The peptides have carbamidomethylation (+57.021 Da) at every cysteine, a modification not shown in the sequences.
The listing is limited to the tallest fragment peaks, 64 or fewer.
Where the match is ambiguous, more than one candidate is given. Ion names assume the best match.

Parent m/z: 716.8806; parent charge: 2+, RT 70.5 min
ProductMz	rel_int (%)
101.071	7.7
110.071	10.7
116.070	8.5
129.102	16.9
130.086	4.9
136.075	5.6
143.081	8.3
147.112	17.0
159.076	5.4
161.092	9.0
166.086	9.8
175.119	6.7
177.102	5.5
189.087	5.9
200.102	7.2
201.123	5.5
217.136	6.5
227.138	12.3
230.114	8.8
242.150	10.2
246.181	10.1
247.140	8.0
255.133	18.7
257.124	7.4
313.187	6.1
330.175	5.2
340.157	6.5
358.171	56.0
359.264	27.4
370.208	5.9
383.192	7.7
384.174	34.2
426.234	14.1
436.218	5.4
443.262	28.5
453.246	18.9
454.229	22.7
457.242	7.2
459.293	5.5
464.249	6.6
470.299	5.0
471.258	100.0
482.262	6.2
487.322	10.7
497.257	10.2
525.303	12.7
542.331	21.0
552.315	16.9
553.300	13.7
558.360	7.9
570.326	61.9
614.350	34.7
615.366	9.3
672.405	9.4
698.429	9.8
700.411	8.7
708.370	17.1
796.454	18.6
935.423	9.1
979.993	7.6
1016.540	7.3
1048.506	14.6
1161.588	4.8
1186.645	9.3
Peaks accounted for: 175.119 -> y1; 1048.506 -> b8; 1161.588 -> b9; 708.370 -> p-NH3++
Call: RFFLPEEEIPR (0.70)
Precursor neutral mass: 1431.747 Da

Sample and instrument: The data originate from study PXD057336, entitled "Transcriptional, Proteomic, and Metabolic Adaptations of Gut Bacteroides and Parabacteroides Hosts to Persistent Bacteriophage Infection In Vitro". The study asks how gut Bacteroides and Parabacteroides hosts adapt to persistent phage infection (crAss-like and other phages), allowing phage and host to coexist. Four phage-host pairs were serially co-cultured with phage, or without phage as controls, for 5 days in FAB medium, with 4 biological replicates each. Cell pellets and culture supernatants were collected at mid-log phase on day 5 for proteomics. The enzyme used for digestion was trypsin. The instrument was Orbitrap Exploris 480, and the fragmentation method was HCD.